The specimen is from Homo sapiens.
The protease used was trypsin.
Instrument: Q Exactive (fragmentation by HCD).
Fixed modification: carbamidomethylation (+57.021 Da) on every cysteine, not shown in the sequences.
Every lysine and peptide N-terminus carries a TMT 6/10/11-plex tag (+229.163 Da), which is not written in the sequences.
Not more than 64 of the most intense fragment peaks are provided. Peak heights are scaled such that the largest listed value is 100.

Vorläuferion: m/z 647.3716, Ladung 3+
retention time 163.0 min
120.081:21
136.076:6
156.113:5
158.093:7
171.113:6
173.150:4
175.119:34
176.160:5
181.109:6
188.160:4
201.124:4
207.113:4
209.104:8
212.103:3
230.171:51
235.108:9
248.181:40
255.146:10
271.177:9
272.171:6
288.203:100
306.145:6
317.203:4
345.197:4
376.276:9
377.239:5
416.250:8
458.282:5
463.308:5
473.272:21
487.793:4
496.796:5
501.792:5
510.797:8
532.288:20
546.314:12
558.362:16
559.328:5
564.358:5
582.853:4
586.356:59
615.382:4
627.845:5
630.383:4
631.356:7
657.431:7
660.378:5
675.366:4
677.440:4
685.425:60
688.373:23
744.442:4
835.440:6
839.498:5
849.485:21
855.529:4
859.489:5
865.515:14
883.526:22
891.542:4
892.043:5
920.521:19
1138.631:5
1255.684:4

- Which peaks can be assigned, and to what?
  175.119 [y1]; 288.203 [y2]; 615.382 [y5]; 849.485 [y7]; 920.521 [y8]; 1255.684 [y11]; 416.250 [b1]; 473.272 [b2]; 586.356 [b3]; 685.425 [b4]; 883.526 [b6]; 510.797 [b7++]; 546.314 [b8++]; 627.845 [b9++]; 158.093 [y1-NH3]; 271.177 [y2-NH3]; 865.515 [b6-H2O]; 501.792 [b7-H2O++]; 558.362 [a3]; 657.431 [a4]; 855.529 [a6]; 171.113 [internal GL]; 181.109 [internal HA-CO]; 207.113 [internal AY-CO]; 209.104 [internal HA]; 235.108 [internal AY]; 306.145 [internal AYA]; 136.076 [imm. Y]; 230.171 [whole tag]

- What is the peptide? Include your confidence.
  WGLVPTHAYAVLDIR
ID confidence: 99%